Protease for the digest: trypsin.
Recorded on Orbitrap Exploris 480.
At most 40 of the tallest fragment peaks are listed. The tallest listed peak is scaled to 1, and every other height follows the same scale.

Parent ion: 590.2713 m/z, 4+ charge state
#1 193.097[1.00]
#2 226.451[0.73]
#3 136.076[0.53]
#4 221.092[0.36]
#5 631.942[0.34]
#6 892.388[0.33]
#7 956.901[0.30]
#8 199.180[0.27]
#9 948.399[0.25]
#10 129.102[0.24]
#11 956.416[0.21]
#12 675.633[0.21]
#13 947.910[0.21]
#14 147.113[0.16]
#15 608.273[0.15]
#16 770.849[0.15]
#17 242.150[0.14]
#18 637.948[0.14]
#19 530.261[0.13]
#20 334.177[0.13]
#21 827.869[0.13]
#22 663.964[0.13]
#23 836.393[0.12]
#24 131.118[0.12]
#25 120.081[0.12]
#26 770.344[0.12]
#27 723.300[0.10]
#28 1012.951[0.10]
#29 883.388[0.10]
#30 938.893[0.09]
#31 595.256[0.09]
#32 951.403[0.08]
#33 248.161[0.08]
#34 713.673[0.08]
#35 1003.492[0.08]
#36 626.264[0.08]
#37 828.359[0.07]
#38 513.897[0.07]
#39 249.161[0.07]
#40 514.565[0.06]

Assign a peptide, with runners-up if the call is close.
GYILQEDGRSC[Carbamidomethyl]KDLDEC[Carbamidomethyl]ATK
Confidence: almost certain

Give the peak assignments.
147.113 -> y1, 248.161 -> y2, 608.273 -> y5, 723.300 -> y6, 836.393 -> y7, 951.403 -> y8, 770.344 -> y13^2, 513.897 -> y13^3, 827.869 -> y14^2, 892.388 -> y15^2, 595.256 -> y15^3, 956.416 -> y16^2, 637.948 -> y16^3, 1012.951 -> y17^2, 675.633 -> y17^3, 221.092 -> b2, 334.177 -> b3, 129.102 -> y1-18, 883.388 -> y15-18^2, 947.910 -> y16-17^2, 193.097 -> a2, 242.150 -> internal LQ, 136.076 -> imm. Y, 770.849 -> y13^2+i

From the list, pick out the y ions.
y1, y2, y5, y6, y7, y8, y13, y14, y15, y16 and y17.

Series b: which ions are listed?
b2 and b3.

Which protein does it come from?
Fibrillin-1 (FBN1, P35555), residues 2473 to 2492.